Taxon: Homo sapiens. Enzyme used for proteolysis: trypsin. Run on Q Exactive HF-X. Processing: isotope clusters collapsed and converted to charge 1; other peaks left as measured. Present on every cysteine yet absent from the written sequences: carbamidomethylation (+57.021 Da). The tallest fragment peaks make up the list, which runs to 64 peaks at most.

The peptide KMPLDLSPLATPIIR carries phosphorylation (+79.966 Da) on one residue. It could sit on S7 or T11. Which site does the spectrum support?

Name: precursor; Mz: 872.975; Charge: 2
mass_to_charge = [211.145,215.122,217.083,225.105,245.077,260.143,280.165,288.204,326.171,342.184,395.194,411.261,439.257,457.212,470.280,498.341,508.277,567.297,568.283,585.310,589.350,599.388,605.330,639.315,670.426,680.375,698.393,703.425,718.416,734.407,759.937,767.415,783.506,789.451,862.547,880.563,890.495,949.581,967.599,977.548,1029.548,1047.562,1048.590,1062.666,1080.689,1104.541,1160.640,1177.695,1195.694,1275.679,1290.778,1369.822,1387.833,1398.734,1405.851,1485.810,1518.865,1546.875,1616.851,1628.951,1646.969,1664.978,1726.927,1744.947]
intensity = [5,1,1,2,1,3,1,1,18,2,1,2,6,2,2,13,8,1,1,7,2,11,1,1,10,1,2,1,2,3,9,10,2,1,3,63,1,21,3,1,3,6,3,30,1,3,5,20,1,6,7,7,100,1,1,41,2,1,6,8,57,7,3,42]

Putting the modification on S7 matches y5 at 599.388, y6 at 670.426 and y8 at 880.563; putting it on T11 does not. Modified at S7: KMPLDLS(+79.97)PLATPIIR.

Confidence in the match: 0.99
Identified fragments:
211.15	int PL
260.14	b2
288.20	y2
326.17	int PLD
342.18	int MPL
439.26	int PLDL
457.21	int MPLD
470.28	b4
498.34	y4
567.30	b5-H2O
568.28	b5-NH3
585.31	b5
589.35	y11-H3PO4(2+)
599.39	y5
670.43	y6
680.38	b6-H2O
698.39	b6
734.41	y13-H2O(2+)
759.94	y14-H3PO4(2+)
767.42	b7-H3PO4
783.51	y7
862.55	y8-H2O
880.56	y8
949.58	y9-H3PO4
977.55	b9-H3PO4
1029.55	y9-H2O
1047.56	y9
1048.59	b10-H3PO4
1062.67	y10-H3PO4
1160.64	y10
1177.70	y11-H3PO4
1275.68	y11
1290.78	y12-H3PO4
1387.83	y13-H3PO4
1485.81	y13
1518.87	y14-H3PO4
1616.85	y14
1744.95	p